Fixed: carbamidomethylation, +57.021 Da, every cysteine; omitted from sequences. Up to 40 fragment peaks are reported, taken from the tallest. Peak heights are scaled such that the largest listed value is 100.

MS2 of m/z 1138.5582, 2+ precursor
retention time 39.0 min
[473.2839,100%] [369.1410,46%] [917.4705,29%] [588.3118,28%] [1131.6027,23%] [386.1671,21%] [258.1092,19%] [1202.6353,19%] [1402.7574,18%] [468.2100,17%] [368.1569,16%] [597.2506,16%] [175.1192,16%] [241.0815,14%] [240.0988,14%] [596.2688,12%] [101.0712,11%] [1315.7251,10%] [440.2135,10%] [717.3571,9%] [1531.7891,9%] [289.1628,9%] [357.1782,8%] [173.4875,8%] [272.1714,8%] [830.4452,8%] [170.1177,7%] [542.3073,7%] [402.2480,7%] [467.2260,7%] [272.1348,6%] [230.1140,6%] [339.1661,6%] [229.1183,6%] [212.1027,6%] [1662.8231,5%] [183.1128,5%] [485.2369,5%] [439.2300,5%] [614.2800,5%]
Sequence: QEQVEMESLAK[hydroxyisobutyryl]SLEDALNR
Match probability: 0.90
Modifications: hydroxyisobutyrylation on K11; Elemental formula: C94H158N26O37S; Monoisotopic mass: 2275.1002 Da; Mass error: +0.7 ppm; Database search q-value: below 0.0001; Protein match: MICOS complex subunit Mic60 (Immt, Q8CAQ8); Position in protein: 211-229; Taxon: Mus musculus; Precursor neutral mass: 2275.102 Da; Residues the ladder does not order: Q1-E2
Assignments: 101.0712 = a1+; 175.1192 = y1+; 229.1183 = int(VE); 230.1140 = a2+; 240.0988 = b2-H2O+; 241.0815 = b2-NH3+; 258.1092 = b2+; 272.1348 = y2-NH3+; 289.1628 = y2+; 339.1661 = int(EQV-H2O); 357.1782 = int(EQV); 368.1569 = b3-H2O+; 369.1410 = b3-NH3+; 386.1671 = b3+; 402.2480 = y3+; 467.2260 = b4-H2O+; 468.2100 = b4-NH3+; 473.2839 = y4+; 485.2369 = b4+; 588.3118 = y5+; 596.2688 = b5-H2O+; 597.2506 = b5-NH3+; 614.2800 = b5+; 717.3571 = y6+; 830.4452 = y7+; 917.4705 = y8+; 1131.6027 = y9+; 1202.6353 = y10+; 1315.7251 = y11+; 1402.7574 = y12+; 1531.7891 = y13+

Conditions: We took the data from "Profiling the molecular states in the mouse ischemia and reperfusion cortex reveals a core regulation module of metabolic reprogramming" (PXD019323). The origin of the sample is Mus musculus. Proteins were subjected to digestion with trypsin. Acquisition: HCD on Q Exactive Plus.